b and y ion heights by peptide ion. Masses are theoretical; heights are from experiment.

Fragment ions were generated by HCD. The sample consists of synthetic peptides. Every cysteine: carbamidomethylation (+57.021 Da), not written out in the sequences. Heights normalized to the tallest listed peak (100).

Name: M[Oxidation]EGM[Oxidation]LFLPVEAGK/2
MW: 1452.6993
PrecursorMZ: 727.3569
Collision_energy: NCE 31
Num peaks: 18
147.1128 6 y1
204.1343 13 y2
275.1714 21 y3
277.0853 22 b2
334.1067 18 b3
404.2140 17 y4
481.1421 19 b4
503.2824 5 y5
594.2262 7 b5
600.3351 100 y6
713.4192 36 y7
741.2946 7 b6
854.3787 6 b7
860.4876 45 y8
973.5717 25 y9
1120.6071 5 y10
1177.6285 14 y11
1306.6711 2 y12

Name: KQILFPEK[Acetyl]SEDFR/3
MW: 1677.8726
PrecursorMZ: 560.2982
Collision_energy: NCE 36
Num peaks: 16
175.1190 13 y1
257.1608 6 b2
322.1874 100 y2
370.2449 12 b3
412.2009 2 y6++
437.2143 12 y3
483.3289 20 b4
525.2485 16 y8++
566.2569 12 y4
598.7828 1 y9++
630.3973 48 b5
653.2889 63 y5
823.3945 40 y6
856.4927 5 b7
952.4371 18 y7
1049.4899 11 y8

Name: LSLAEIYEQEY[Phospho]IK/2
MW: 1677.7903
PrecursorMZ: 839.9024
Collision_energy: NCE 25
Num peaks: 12
147.1128 40 y1
201.1234 16 b2
314.2074 15 b3
385.2445 16 b4
514.2871 21 b5
583.2625 15 y8++
647.7838 15 y9++
739.8444 22 y11++
1052.4336 100 y7
1165.5177 80 y8
1294.5603 44 y9
1365.5974 52 y10

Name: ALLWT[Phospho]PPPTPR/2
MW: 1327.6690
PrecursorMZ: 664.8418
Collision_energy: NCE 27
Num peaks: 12
185.1284 7 b2
272.1717 3 y2
298.2125 8 b3
332.6925 4 y6++
470.2722 2 y4
484.2918 3 b4
516.2391 8 y8++
567.3250 15 y5
572.7812 9 y9++
664.3777 100 y6
845.3917 8 y7
1031.4711 8 y8

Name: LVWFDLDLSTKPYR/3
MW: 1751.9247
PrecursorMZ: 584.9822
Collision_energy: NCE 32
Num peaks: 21
175.1190 12 y1
213.1598 40 b2
338.1823 2 y2
376.2085 2 y6++
399.2391 6 b3
432.7505 23 y7++
435.2350 61 y3
490.2640 12 y8++
546.8060 26 y9++
563.3300 13 y4
604.3195 63 y10++
664.3777 25 y5
677.8537 100 y11++
751.4097 60 y6
770.8934 89 y12++
820.4276 8 y13++
864.4938 39 y7
979.5208 48 y8
1092.6047 20 y9
1207.6317 40 y10
1354.7002 14 y11

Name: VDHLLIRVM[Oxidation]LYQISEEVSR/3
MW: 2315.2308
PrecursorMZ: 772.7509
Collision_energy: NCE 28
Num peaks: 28
175.1190 8 y1
215.1026 4 b2
262.1510 6 y2
352.1616 57 b3
361.2194 4 y3
424.2610 4 b7++
465.2456 39 b4
490.2620 8 y4
547.3130 12 b9++
578.3297 22 b5
603.8550 22 b10++
619.3046 10 y5
685.3867 20 b11++
691.4138 8 b6
706.3366 51 y6
749.4160 35 b12++
805.9580 12 b13++
813.4194 31 y13++
819.4207 37 y7
849.4740 2 b14++
869.9614 51 y14++
926.5035 100 y15++
947.4792 22 y8
983.0455 65 y16++
1051.5750 8 y17++
1110.5426 10 y9
1206.7028 2 b10
1223.6266 2 y10

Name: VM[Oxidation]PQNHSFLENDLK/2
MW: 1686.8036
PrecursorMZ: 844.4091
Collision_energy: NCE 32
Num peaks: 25
147.1128 20 y1
247.1111 18 b2
260.1969 32 y2
375.2238 5 y3
489.2667 11 y4
551.7800 2 y9++
600.2793 3 b10++
608.8015 4 y10++
618.3093 7 y5
672.8307 4 y11++
721.3572 100 y12++
723.3243 2 b6
731.3934 7 y6
794.8749 5 y13++
810.3563 1 b7
878.4618 9 y7
965.4938 20 y8
1070.5088 2 b9
1102.5527 13 y9
1199.5514 7 b10
1216.5957 15 y10
1313.5942 2 b11
1344.6543 3 y11
1428.6212 3 b12
1441.7070 33 y12

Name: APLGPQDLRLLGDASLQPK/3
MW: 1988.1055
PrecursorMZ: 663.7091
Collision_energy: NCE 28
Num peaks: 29
147.1128 2 y1
169.0972 25 b2
244.1656 36 y2
282.1812 10 b3
339.2027 13 b4
372.2242 1 y3
474.7667 2 b9++
531.3087 2 b10++
572.3402 2 y5
587.8508 5 b11++
599.3511 1 y11++
616.3615 1 b12++
643.3774 9 y6
655.8932 50 y12++
673.8750 5 b13++
679.3409 14 b7
709.3936 2 b14++
713.4066 5 y13++
752.9095 4 b15++
758.4043 2 y7
777.4359 2 y14++
809.4516 2 b16++
815.4258 10 y8
825.9623 39 y15++
854.4730 100 y16++
873.4809 10 b17++
911.0151 61 y17++
928.5098 2 y9
959.5414 5 y18++

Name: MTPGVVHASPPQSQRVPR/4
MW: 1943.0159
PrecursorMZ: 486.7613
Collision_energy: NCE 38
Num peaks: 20
175.1190 43 y1
186.1237 11 y3++
233.0954 17 b2
272.1717 10 y2
355.5368 6 y9+++
371.2401 25 y3
408.2266 4 y11+++
453.9128 27 y12+++
484.2752 20 y8++
486.9357 10 y13+++
532.8016 59 y9++
538.9656 10 y15+++
571.3165 10 y16+++
576.3176 59 y10++
611.8362 100 y11++
680.3657 66 y12++
729.8998 30 y13++
779.4341 6 y14++
807.9448 7 y15++
1064.5959 6 y9

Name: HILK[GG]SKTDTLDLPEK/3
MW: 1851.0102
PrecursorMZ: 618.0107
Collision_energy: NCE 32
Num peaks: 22
147.1128 54 y1
251.1503 69 b2
276.1554 17 y2
364.2343 12 b3
373.2082 100 y3
461.7771 6 b7++
486.2922 51 y4
519.2905 12 b8++
569.8144 8 b9++
601.3192 21 y5
606.3722 7 b4
683.8699 61 b11++
714.4033 13 y6
740.4119 23 b12++
744.8989 15 y12++
801.4409 53 y13++
815.4509 17 y7
853.4596 8 b14++
857.9829 16 y14++
930.4778 19 y8
1031.5255 23 y9
1246.6525 12 y11

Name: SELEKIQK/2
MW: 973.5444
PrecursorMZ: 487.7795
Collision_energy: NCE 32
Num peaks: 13
147.1128 27 y1
217.0819 100 b2
275.1714 19 y2
330.1660 15 b3
379.7422 32 y6++
388.2554 27 y3
444.2635 9 y7++
459.2086 8 b4
516.3504 40 y4
645.3930 55 y5
700.3876 16 b6
758.4771 96 y6
828.4462 4 b7

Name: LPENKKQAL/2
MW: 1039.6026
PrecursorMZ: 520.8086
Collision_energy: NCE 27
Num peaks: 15
203.1390 2 y2
211.1441 5 b2
340.1867 2 b3
415.7402 5 y7++
419.7427 5 b7++
455.2613 21 b8++
459.2926 2 y4
464.2665 100 y8++
582.3246 2 b5
587.3875 1 y5
701.4304 5 y6
710.4196 2 b6
830.4730 10 y7
838.4781 2 b7
927.5258 6 y8